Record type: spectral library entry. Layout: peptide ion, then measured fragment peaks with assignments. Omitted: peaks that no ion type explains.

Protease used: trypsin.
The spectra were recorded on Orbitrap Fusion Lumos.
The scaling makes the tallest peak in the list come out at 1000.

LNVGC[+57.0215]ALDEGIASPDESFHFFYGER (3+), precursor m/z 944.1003
* 175.119 , 97 = y1
* 228.135 , 262 = b2
* 302.099 , 83 = DEG internal
* 361.187 , 195 = y3
* 524.249 , 121 = y4
* 671.324 , 171 = y5
* 818.389 , 332 = y6
* 955.450 , 316 = y7
* 1102.512 , 154 = y8
* 1189.557 , 228 = y9
* 1318.612 , 296 = y10
* 1530.687 , 1000 = y12
* 1617.712 , 362 = y13
* 1688.738 , 195 = y14
* 1689.751 , 231 = y14+i
* 1858.844 , 88 = y16
How sure: 99%

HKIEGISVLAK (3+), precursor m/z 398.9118
* 129.102 , 1000 = y1-H2O
* 130.086 , 463 = y1-NH3
* 147.112 , 718 = y1
* 200.139 , 67 = y2-H2O
* 201.123 , 168 = y2-NH3
* 218.150 , 372 = y2
* 266.160 , 141 = b2
* 300.192 , 171 = ISV internal
* 331.234 , 310 = y3
* 430.302 , 80 = y4
* 517.334 , 336 = y5
* 565.308 , 150 = b5
* 737.431 , 115 = a7
* 747.407 , 66 = b7-H2O
* 765.422 , 76 = b7
How sure: 99%

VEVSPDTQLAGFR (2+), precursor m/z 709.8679
* 175.119 , 110 = y1
* 177.102 , 72 = GF-CO internal
* 185.092 , 40 = SP internal
* 187.108 , 53 = VS internal
* 201.123 , 250 = a2
* 205.098 , 28 = GF internal
* 213.087 , 50 = PD internal
* 229.119 , 451 = b2
* 314.137 , 26 = PDT internal
* 328.187 , 62 = b3
* 379.209 , 63 = y3
* 442.195 , 31 = PDTQ internal
* 450.246 , 78 = y4
* 546.280 , 27 = y10(2+)
* 563.329 , 91 = y5
* 691.387 , 69 = y6
* 792.436 , 356 = y7
* 890.438 , 27 = y8-NH3
* 907.461 , 148 = y8
* 986.502 , 71 = y9-H2O
* 987.490 , 41 = y9-NH3
* 1004.517 , 1000 = y9
* 1091.548 , 534 = y10
* 1172.611 , 26 = y11-H2O
* 1190.614 , 321 = y11
* 1319.667 , 27 = y12
How sure: 99%

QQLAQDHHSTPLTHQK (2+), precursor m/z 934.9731
* 239.115 , 827 = b2-H2O
* 240.097 , 577 = b2-NH3
* 257.126 , 678 = b2
* 257.160 , 571 = y2-H2O
* 258.146 , 583 = y2-NH3
* 266.126 , 850 = HQ internal
* 275.126 , 390 = HH internal
* 275.171 , 400 = y2
* 352.199 , 304 = b3-H2O
* 353.184 , 1000 = b3-NH3
* 370.210 , 398 = b3
* 412.230 , 916 = y3
* 513.271 , 547 = y4
* 577.313 , 528 = PLTHQ internal
* 666.324 , 457 = b6-H2O
* 723.419 , 968 = y6
* 804.360 , 681 = b7-NH3
* 824.470 , 687 = y7
* 911.493 , 765 = y8
* 941.433 , 642 = b8-NH3
* 1028.441 , 558 = b9-NH3
* 1048.549 , 611 = y9
* 1185.627 , 488 = y10
How sure: 99%

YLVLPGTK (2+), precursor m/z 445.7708
* 129.103 , 163 = y1-H2O
* 130.086 , 74 = y1-NH3
* 136.076 , 662 = immonium Y
* 147.113 , 167 = y1
* 248.161 , 59 = y2
* 249.160 , 499 = a2
* 256.129 , 82 = PGT internal
* 277.155 , 151 = b2
* 305.183 , 59 = y3
* 384.225 , 111 = y4-H2O
* 402.235 , 1000 = y4
* 497.309 , 42 = y5-H2O
* 515.319 , 200 = y5
* 614.386 , 267 = y6
* 727.469 , 110 = y7
How sure: 99%